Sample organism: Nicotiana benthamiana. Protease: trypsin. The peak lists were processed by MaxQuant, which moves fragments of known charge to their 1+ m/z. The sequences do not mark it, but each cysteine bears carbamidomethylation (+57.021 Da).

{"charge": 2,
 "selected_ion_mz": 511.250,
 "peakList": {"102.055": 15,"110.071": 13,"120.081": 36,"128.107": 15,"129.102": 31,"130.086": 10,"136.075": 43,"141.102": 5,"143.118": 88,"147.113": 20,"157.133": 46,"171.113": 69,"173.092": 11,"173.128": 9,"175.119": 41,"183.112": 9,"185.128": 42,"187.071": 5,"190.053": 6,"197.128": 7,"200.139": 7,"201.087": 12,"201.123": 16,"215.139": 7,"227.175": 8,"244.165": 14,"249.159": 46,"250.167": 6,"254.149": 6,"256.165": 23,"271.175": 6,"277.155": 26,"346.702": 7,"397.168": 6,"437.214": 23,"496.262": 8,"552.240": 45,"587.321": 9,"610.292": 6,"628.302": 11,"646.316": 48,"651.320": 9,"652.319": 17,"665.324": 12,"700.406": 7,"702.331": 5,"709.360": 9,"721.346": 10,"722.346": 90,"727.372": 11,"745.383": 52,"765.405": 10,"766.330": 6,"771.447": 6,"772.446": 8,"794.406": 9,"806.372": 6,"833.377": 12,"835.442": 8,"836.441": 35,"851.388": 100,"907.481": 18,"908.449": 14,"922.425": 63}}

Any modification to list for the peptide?
Negative.

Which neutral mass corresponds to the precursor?
1020.485 Da, found by subtracting 1.00728 from the m/z and multiplying the difference by 2.

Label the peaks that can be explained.
ion	m/z
y7+	851.388
y6+	722.346
a2+	143.118
b2+	171.113
y8+	922.425
y4+	552.240
y1+	175.119
F immonium	120.081
y3+	437.214
E immonium	102.055
y5+	665.324
internal AE	201.087
y7-H2O+	833.377
internal AE-CO	173.092
internal EG	187.071

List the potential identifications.
VAEGIDFDR
Match confidence: 0.99